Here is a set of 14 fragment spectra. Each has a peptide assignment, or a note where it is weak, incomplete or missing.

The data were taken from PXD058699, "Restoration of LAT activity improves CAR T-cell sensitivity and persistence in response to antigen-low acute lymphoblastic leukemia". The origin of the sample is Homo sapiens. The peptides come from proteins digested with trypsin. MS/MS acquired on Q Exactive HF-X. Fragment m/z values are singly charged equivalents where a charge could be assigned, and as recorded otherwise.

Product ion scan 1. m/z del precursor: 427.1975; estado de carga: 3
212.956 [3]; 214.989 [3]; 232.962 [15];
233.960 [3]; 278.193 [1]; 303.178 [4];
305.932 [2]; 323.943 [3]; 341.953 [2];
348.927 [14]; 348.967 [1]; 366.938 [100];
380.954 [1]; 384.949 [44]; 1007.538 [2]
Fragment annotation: none
Plausible peptides: not identified

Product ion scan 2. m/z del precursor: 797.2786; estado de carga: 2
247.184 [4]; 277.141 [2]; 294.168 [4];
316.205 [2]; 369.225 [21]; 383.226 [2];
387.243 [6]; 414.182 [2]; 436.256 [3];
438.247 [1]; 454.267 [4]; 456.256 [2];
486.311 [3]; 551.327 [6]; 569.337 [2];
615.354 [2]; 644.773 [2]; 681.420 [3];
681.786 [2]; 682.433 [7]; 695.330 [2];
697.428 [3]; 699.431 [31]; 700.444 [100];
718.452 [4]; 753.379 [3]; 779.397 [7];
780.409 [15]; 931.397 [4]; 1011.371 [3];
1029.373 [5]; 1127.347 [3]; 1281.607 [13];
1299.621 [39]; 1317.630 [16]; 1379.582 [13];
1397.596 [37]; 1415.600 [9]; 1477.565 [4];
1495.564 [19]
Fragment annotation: 369.23 y3, 551.33 y5-18, 294.17 b2, 1127.35 b9-98, 753.38 y7-98, 277.14 b2-17, 569.34 y5, 456.26 y4, 438.25 y4-18
Plausible peptides: {"HRS(+79.97)S(+79.97)DS(+79.97)DLSPPR": 0.65, "HRS(+79.97)S(+79.97)DSDLS(+79.97)PPR": 0.15, "something else": 0.20}
These differ only in where the modification sits.

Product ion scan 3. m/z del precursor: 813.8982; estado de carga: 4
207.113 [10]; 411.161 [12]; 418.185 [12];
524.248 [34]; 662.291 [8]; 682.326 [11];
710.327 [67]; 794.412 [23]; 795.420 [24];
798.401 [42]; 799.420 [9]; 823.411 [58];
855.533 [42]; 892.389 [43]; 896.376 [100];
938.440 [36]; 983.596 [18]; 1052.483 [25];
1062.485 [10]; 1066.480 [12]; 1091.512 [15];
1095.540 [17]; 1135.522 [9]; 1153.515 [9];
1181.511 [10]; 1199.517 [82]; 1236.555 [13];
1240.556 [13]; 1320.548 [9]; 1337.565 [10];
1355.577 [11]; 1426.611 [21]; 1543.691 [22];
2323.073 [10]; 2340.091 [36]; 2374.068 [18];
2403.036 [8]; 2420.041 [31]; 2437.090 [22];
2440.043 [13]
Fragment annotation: 855.53 y8, 983.60 y10
Plausible peptides: {"AY(+79.97)TDFQNNHSSPKPTTLNTAGAPVVVISNK as its M+1 isotope": 0.20, "AYTDFQNNHSS(+79.97)PKPTTLNTAGAPVVVISNK as its M+1 isotope": 0.10, "something else": 0.70}
These differ only in where the modification sits.

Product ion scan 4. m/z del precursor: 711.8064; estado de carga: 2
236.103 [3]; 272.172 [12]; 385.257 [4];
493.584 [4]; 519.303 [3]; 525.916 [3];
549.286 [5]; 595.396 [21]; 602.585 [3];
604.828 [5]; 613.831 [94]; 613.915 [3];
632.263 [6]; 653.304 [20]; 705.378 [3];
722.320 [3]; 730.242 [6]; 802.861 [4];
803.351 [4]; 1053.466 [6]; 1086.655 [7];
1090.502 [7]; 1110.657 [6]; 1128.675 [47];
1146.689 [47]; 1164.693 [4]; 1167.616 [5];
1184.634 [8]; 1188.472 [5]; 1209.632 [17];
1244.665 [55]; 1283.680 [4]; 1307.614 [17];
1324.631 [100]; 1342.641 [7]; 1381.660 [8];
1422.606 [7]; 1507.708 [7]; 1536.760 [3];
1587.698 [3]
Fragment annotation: 595.40 y5, 272.17 y2, 1422.61 precursor, 1053.47 b8-98, 730.24 b5-98, 385.26 y3
Plausible peptides: {"S(+79.97)RS(+79.97)RT(+79.97)PLLPR": 0.80, "something else": 0.20}

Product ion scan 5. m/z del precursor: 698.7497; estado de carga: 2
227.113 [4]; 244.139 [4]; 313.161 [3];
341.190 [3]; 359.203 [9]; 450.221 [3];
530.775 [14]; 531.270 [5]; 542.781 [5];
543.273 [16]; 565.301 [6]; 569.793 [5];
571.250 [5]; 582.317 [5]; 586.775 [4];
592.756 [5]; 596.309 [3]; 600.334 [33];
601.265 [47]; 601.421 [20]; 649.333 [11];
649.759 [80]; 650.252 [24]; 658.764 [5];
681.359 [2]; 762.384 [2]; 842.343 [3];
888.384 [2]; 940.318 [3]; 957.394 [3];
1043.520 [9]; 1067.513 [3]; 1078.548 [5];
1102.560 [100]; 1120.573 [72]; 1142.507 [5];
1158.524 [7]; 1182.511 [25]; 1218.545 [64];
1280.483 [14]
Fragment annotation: 649.76 precursor-98^2, 359.20 y3, 227.11 b2-17, 244.14 b2, 450.22 b4-98, 313.16 b3-98, 940.32 b7-98, 341.19 y3-18, 888.38 y7-98
Plausible peptides: {"SRS(+79.97)HS(+79.97)RS(+79.97)PSR": 0.80, "something else": 0.20}

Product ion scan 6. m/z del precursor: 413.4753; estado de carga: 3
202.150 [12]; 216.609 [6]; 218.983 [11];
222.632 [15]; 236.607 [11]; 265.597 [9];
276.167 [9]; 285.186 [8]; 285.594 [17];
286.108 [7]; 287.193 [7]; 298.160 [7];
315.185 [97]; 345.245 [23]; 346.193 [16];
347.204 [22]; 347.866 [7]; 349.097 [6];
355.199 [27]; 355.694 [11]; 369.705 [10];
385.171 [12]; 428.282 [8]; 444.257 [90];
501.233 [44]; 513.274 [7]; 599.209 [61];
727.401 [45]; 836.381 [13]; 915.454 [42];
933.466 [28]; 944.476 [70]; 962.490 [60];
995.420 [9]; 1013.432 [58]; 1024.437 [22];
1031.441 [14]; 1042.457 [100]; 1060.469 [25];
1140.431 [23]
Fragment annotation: 444.26 y4, 347.20 y3, 222.63 y4^2, 836.38 y7-98, 276.17 y2, 265.60 b4-98^2, 513.27 y5-98, 349.10 b5-98^2
Plausible peptides: {"S(+79.97)HS(+79.97)RS(+79.97)PATR": 0.99}
Mods: phosphorylation on S1, phosphorylation on S3 and phosphorylation on S5
Elemental formula: C39H70N17O23P3
Matched intensity: 16%
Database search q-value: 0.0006

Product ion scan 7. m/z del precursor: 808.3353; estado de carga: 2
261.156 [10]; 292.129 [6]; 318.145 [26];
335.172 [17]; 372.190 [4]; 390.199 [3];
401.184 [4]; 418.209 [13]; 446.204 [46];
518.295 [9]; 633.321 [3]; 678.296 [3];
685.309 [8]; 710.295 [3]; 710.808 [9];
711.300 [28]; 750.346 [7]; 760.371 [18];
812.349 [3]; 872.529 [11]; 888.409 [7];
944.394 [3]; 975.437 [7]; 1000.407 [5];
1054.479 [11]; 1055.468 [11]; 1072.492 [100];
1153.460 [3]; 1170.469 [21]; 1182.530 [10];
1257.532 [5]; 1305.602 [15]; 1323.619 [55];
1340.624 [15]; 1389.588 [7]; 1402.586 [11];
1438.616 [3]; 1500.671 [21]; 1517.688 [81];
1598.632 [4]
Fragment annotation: 1072.49 y10-98, 446.20 b4, 318.15 b3, 1170.47 y10, 418.21 a4, 261.16 y2, 518.30 y4, 975.44 y9-98, 888.41 y8-98, 292.13 internal YQ, 1000.41 b10-98, 1257.53 b12-98, 372.19 y3-18, 633.32 y5, 390.20 y3
Plausible peptides: {"PGYQPSGES(+79.97)DKENK": 0.70, "PGYQPS(+79.97)GESDKENK": 0.30}
These differ only in where the modification sits.

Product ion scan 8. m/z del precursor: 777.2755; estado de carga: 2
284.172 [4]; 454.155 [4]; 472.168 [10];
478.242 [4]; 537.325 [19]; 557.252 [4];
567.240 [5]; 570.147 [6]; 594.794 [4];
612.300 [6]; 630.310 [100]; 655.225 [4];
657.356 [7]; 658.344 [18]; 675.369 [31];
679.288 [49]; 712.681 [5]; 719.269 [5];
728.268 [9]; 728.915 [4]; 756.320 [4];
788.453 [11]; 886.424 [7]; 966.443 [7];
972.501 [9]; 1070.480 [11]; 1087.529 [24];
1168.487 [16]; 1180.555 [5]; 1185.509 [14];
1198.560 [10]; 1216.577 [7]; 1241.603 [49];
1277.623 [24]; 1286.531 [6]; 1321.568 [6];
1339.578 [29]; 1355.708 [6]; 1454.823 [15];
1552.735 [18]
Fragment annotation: 537.33 y4, 472.17 b5-98, 886.42 y7-98, 570.15 b5, 655.23 b11-98^2, 284.17 y2
Plausible peptides: {"ATDS(+79.97)DLS(+79.97)S(+79.97)PRHK": 0.60, "AT(+79.97)DSDLS(+79.97)S(+79.97)PRHK": 0.20, "something else": 0.20}
These differ only in where the modification sits.

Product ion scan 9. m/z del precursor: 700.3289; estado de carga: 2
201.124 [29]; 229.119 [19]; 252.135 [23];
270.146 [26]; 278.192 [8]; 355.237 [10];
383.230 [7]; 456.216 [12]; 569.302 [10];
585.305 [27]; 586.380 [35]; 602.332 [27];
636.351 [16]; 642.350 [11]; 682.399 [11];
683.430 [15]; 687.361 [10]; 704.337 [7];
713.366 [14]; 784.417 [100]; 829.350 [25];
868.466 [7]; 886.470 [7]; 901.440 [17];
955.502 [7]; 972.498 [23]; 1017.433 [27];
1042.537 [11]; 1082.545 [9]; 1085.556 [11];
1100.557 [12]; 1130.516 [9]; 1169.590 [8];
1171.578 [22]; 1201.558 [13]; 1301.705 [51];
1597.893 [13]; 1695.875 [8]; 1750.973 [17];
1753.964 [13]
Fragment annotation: 1017.43 y9, 270.15 b3, 829.35 y7, 252.14 b3-18, 1201.56 y11, 355.24 a4, 1130.52 y10, 383.23 b4
Plausible peptides: {"PTALSTPSFSS(+79.97)PK": 0.50, "PTALSTPSFS(+79.97)SPK": 0.15, "PTALSTPS(+79.97)FSSPK": 0.15, "something else": 0.20}
These differ only in where the modification sits.

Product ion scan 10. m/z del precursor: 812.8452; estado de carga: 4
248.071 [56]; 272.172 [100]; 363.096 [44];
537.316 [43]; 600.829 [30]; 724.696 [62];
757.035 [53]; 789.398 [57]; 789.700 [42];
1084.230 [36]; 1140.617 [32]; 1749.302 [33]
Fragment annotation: none
Plausible peptides: no peptide assigned

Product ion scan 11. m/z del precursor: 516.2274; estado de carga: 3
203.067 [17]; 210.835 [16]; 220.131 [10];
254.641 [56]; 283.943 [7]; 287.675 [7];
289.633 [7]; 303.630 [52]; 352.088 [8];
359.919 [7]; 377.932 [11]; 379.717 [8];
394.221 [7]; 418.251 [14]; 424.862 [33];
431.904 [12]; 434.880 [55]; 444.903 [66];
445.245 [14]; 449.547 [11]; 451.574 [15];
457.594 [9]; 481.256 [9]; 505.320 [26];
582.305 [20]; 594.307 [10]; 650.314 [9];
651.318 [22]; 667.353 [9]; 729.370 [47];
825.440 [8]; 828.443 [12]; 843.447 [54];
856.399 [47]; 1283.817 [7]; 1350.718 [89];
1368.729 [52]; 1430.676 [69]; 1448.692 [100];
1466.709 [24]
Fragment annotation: none
Plausible peptides: unknown

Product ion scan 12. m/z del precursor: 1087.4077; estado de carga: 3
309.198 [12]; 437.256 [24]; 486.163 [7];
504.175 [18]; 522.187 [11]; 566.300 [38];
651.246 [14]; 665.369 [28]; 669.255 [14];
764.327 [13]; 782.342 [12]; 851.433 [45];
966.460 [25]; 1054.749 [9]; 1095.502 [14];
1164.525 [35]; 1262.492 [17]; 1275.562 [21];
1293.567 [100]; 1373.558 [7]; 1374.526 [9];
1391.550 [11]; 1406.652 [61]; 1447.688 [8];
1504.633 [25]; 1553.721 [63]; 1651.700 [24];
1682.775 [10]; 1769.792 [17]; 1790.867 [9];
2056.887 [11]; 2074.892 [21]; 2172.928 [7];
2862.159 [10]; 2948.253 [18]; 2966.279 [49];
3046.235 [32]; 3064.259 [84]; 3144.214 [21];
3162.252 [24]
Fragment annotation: 1262.49 y20^2, 1790.87 y15-98, 1054.75 precursor-98^3
Plausible peptides: {"S(+79.97)PQNDDHS(+79.97)DTDSEENRDNQQFLT(+79.97)TVK": 0.10, "S(+79.97)PQNDDHS(+79.97)DTDSEENRDNQQFLTT(+79.97)VK": 0.10, "S(+79.97)PQNDDHSDT(+79.97)DSEENRDNQQFLT(+79.97)TVK": 0.10, "S(+79.97)PQNDDHS(+79.97)DTDS(+79.97)EENRDNQQFLTTVK": 0.10, "something else": 0.60}
These differ only in where the modification sits.

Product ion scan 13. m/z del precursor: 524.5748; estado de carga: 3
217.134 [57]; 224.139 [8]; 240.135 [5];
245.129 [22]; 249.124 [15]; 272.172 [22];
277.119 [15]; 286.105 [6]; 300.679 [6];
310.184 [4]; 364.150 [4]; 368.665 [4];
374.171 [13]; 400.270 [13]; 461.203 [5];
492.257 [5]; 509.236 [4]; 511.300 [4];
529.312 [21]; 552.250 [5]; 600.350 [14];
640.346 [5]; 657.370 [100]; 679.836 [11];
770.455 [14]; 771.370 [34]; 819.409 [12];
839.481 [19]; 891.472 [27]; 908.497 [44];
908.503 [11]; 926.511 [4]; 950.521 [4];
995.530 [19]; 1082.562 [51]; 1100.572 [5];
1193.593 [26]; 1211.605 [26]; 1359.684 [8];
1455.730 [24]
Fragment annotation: 657.37 y6, 217.13 a2, 245.13 b2, 272.17 y2, 529.31 y4, 839.48 y8-98, 277.12 internal FE, 249.12 internal FE-28, 600.35 y5, 770.46 y7, 374.17 b3, 400.27 y3, 300.68 y5^2, 640.35 y6-17, 1100.57 y11-98, 461.20 b4, 364.15 internal FES, 511.30 y4-18, 926.51 y9-98
Plausible peptides: {"PFESSSS(+79.97)IGAEKPR": 0.55, "PFESSS(+79.97)SIGAEKPR": 0.20, "PFESS(+79.97)SSIGAEKPR": 0.20}
These differ only in where the modification sits.

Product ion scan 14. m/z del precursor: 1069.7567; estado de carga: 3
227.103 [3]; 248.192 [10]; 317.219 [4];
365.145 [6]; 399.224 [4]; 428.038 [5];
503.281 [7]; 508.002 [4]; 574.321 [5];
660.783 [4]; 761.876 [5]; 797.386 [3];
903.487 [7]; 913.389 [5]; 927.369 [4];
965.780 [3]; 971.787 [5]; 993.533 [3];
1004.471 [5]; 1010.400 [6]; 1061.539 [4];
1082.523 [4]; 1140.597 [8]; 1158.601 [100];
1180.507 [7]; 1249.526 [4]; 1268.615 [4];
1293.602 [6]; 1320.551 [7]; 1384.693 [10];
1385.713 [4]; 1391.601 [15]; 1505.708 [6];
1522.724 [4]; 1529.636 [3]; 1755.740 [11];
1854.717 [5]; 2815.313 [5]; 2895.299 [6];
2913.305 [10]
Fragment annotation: 1158.60 y12, 1391.60 b15-98, 1384.69 y14, 1140.60 y12-18, 1320.55 b14-98, 903.49 y9, 503.28 y5, 1180.51 b12, 1010.40 b10, 574.32 y6, 1061.54 y11, 660.78 b14-98^2, 1082.52 b12-98, 1249.53 b13-98, 317.22 y3, 797.39 b9-98, 227.10 internal PE
Plausible peptides: {"AGS(+79.97)LAGRSDDGLS(+79.97)AAS(+79.97)S(+79.97)PEPGTSELAGEGLK": 0.55, "AGSLAGRS(+79.97)DDGLS(+79.97)AAS(+79.97)S(+79.97)PEPGTSELAGEGLK": 0.30, "something else": 0.15}
These differ only in where the modification sits.